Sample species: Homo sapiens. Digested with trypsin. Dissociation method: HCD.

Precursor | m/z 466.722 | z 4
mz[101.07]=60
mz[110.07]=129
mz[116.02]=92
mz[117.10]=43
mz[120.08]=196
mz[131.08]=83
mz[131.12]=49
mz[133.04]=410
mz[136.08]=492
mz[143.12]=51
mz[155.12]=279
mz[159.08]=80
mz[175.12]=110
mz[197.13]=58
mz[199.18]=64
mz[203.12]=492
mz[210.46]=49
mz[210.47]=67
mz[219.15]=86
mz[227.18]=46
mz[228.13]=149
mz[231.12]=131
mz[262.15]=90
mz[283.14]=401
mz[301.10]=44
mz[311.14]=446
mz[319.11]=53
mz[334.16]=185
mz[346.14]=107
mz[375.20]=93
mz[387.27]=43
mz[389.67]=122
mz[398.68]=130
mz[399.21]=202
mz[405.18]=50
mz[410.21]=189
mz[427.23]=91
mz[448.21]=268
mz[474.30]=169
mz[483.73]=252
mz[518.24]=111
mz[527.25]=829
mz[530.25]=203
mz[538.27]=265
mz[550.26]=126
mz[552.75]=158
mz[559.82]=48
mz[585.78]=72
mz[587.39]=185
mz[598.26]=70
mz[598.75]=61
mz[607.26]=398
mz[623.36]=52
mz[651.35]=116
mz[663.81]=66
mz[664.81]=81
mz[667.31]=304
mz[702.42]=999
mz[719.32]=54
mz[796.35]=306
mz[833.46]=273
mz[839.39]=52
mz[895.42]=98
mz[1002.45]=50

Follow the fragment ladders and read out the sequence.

The precursor sits at m/z 466.722 with charge 4+, so the neutral mass is 1862.859 Da.

Reading from the C-terminal end, the y series starts at water plus a proton (19.018):
y1 175.12: +156.10 = R
y2 262.15: +87.03 = S
y3 399.21: +137.06 = H
y4 530.25: +131.04 = M
y5 667.31: +137.06 = H
y6 796.35: +129.04 = E
y7 895.42: +99.07 = V
Step from the last y ion to MH+: 968.45 = unidentified residues

b ions: N-terminus first, starting mass one proton (1.007):
b2 311.14: +310.13 = a gap that could be F + Y
b3 410.21: +99.07 = V
b4 538.27: +128.06 = Q
b5 651.35: +113.08 = L/I

Joining the ladders at b 651.35 and y 895.42: 318.10 = unidentified residues

What the steps support is [gap 310.13]VQL[gap 318.10]VEHMHSR; they leave the rest open. Any L could be I.

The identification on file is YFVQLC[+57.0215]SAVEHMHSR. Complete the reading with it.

YF accounts for the 310.13 gap (calc. 310.132).
C[+57.0215]SA accounts for the 318.10 gap (calc. 318.100).
The whole peptide comes to 1862.856 Da, against 1862.859 measured.

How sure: 99%
Peak identities: 175.12 y1, 262.15 y2, 399.21 y3, 530.25 y4, 667.31 y5, 334.16 y5²⁺, 796.35 y6, 398.68 y6²⁺, 895.42 y7, 448.21 y7²⁺, 483.73 y8²⁺, 527.25 y9²⁺, 607.26 y10²⁺, 405.18 y10³⁺, 663.81 y11²⁺, 311.14 b2, 410.21 b3, 538.27 b4, 651.35 b5, 389.67 y6-H2O²⁺, 518.24 y9-H2O²⁺, 598.26 y10-H2O²⁺, 598.75 y10-NH3²⁺, 719.32 y12-NH3²⁺, 283.14 a2, 623.36 a5, 131.08 int. SA-CO, 159.08 int. SA, 228.13 int. VQ, 301.10 int. C[+57.0215]SA-H2O, 319.11 int. C[+57.0215]SA, 375.20 int. FVQ, 101.07 imm Q, 110.07 imm H, 120.08 imm F, 133.04 imm C(cam), 136.08 imm Y